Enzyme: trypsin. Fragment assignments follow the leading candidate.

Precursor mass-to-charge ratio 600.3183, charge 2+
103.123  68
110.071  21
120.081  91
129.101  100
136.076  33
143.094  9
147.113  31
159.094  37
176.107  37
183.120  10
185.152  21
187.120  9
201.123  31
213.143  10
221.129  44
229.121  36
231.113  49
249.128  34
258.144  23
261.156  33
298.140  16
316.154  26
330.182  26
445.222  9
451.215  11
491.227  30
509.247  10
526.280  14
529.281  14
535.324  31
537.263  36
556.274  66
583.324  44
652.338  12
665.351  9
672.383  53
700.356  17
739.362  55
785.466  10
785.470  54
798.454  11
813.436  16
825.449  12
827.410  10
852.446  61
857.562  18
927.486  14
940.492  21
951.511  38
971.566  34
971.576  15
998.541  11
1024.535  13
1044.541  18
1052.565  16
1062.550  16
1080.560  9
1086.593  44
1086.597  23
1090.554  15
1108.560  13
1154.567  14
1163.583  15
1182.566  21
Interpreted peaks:
147.113,y(1)+
261.156,y(2)+
652.338,y(5)+
739.362,y(6)+
852.446,y(7)+
951.511,y(8)+
1052.565,y(9)+
129.101,y(1)-H2O+
231.113,b(2)-H2O+
330.182,b(3)-H2O+
221.129,a(2)+
120.081,imm(F)
136.076,imm(Y)
Likeliest peptide: FTVLSDYINK
Reliability: 99%
Mods: none
Theoretical neutral mass: 1198.6234 Da
Measured neutral mass: 1198.622 Da
Order taken from the database: D6-I8